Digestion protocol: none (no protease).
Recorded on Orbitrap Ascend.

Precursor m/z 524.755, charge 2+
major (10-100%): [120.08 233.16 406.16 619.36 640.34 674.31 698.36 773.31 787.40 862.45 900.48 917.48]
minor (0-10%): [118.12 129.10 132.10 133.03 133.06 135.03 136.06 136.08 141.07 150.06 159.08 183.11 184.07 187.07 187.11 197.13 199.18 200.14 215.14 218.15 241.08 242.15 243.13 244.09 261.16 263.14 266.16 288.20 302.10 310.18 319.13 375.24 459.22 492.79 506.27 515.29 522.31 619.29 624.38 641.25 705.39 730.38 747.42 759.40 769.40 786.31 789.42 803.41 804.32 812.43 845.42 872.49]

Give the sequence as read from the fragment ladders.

The neutral mass calculated from the precursor m/z 524.755 and charge 2+ is 1047.495 Da.

y ladder, read from the C-terminal end, beginning with water plus a proton (19.018):
y1 132.10: +113.08 = L/I
y2 288.20: +156.10 = R
y3 375.24: +87.04 = S
y4 522.31: +147.07 = F
y5 619.36: +97.05 = P
y6 747.42: +128.06 = Q
y7 862.45: +115.03 = D
Taking the last y ion from MH+ leaves 186.05 = a gap, perhaps A + D, or E + G

Start at 1.007 (a proton) and follow the b series from the N-terminus:
b ion 187.07: +186.06 = a gap, perhaps W, or A + D, or E + G
b ion 302.10: +115.03 = D

These steps get as far as {186.06}DQPFSRL, leaving the gaps open. Mass does not tell L from I, so L stands for either.

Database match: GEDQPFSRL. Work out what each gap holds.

- GE: calculated 186.064, observed 186.06
Total: 1047.499 Da calculated, 1047.495 Da from the precursor.

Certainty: 0.99
What each peak is:
mz,ion
132.10,y1
288.20,y2
375.24,y3
522.31,y4
619.36,y5
310.18,y5(2+)
747.42,y6
862.45,y7
187.07,b2
302.10,b3
730.38,y6-NH3
845.42,y7-NH3
159.08,a2
120.08,Imm-F